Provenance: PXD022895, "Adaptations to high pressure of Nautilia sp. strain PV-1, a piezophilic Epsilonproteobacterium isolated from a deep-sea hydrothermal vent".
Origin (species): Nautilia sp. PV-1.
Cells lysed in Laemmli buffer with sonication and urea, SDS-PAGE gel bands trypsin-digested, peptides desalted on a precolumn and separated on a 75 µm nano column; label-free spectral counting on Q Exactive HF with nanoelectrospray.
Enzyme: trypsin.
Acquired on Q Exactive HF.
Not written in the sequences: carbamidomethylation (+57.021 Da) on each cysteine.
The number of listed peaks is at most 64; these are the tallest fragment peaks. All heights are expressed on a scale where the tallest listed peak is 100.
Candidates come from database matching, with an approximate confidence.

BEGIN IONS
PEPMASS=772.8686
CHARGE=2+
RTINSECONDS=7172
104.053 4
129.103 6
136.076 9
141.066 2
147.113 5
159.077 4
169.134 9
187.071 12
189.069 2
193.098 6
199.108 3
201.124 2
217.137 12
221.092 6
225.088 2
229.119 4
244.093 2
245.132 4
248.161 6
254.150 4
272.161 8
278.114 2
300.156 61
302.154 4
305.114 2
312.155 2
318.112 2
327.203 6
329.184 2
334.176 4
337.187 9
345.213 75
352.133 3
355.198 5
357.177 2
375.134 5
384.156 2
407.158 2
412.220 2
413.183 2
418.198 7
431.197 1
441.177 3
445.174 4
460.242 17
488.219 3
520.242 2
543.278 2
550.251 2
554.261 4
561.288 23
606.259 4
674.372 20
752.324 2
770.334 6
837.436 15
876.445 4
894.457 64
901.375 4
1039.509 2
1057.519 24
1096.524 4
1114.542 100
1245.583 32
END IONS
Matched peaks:
y(1): 147.11
y(2): 248.16
y(3): 345.21
y(4): 460.24
y(5): 561.29
y(6): 674.37
y(7): 837.44
y(8): 894.46
y(9): 1057.52
y(10): 1114.54
y(11): 1245.58
b(2): 187.07
b(3): 300.16
b(4): 431.20
b(5): 488.22
y(1)-H2O: 129.10
y(3)-H2O: 327.20
y(5)-H2O: 543.28
y(8)-H2O: 876.45
y(9)-H2O: 1039.51
y(10)-H2O: 1096.52
b(4)-H2O: 413.18
a(2): 159.08
a(3): 272.16
internal MG: 189.07
internal GY-CO: 193.10
internal PT: 199.11
internal DL-CO: 201.12
internal LM-CO: 217.14
internal GY: 221.09
internal DL: 229.12
internal LM: 245.13
internal GYG: 278.11
internal LMG: 302.15
internal GYL: 334.18
internal MGY: 352.13
internal YGY: 384.16
internal GYGY: 441.18
M immonium: 104.05
Y immonium: 136.08
Best match: ADLMGYGYLTDPTK [0.99]
Formula: C69H105N15O23S
Backbone bonds with an ion: 12 of 13
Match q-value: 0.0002
Precursor neutral mass: 1543.723 Da
Order not shown by the fragments: A1-D2